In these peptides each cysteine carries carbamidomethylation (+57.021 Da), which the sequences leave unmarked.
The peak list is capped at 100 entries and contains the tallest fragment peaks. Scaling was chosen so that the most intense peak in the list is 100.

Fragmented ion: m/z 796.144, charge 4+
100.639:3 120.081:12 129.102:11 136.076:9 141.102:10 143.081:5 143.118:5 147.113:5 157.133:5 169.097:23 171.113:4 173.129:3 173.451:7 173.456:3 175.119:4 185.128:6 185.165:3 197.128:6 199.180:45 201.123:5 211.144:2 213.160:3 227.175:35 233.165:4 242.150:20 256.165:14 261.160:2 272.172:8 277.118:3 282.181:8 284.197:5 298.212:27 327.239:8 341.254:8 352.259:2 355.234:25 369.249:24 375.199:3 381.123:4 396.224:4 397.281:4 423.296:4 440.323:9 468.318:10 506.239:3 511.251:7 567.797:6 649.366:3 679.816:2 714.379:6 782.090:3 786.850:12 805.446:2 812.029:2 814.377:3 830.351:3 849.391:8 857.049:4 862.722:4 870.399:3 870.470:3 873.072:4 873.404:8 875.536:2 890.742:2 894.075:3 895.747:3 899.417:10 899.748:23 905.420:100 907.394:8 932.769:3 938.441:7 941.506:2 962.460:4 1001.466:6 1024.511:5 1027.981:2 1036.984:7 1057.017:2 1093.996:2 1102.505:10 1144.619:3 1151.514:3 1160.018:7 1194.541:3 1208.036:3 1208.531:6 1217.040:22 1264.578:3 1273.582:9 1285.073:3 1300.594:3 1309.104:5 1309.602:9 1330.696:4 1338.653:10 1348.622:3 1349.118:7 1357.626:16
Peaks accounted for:
147.113 → y1 +K
375.199 → y3 +NN
506.239 → y4 +M
907.394 → y8
1194.541 → y11 +SSI
830.351 → y15++
1001.466 → y18++ +TIK
1036.984 → y19++ +A
1102.505 → y20++ +M
1160.018 → y21++ +D
1217.040 → y22++ +N
1273.582 → y23++ +I
849.391 → y23+++
1309.104 → y24++ +A
873.072 → y24+++
1357.626 → y25++ +P
905.420 → y25+++
938.441 → y26+++ +V
227.175 → b2 +LL
298.212 → b3 +A
369.249 → b4 +A
468.318 → b5 +V
129.102 → y1-H2O
1027.981 → y19-H2O++
1093.996 → y20-NH3++
1151.514 → y21-NH3++
1208.036 → y22-H2O++
1208.531 → y22-NH3++
1264.578 → y23-H2O++
1300.594 → y24-NH3++
1348.622 → y25-H2O++
1349.118 → y25-NH3++
199.180 → a2
341.254 → a4
440.323 → a5
141.102 → int(PA-CO)
143.081 → int(AA)
143.118 → int(AV-CO)
157.133 → int(LA-CO)
169.097 → int(PA)
171.113 → int(AV)
173.129 → int(IS-CO)
185.128 → int(LA)
197.128 → int(VP)
201.123 → int(IS)
242.150 → int(QI)
256.165 → int(LAA)
282.181 → int(PAI)
355.234 → int(LAAV)
396.224 → int(PAIN)
511.251 → int(PAIND)
873.404 → y24+++ isotope
1309.602 → y24++ isotope
Top candidate: LLAAVPAINDMATIKGEQISSIGSQEMNNK with a calcium ion in place of two protons (+37.947 Da) (unlocalised), probability 90%
Protein: L-asparagine amidohydrolase (ansA, A0AA86AQI4)
Location: 55-84

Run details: Organisms in this study: Sulfurospirillum multivorans and Sulfurospirillum cavolei NBRC 109482. The sample: material: cells; extract: crude extract, short SDS gel cleanup. Digestion protease: trypsin. How were the spectra acquired? On Orbitrap Fusion, using HCD.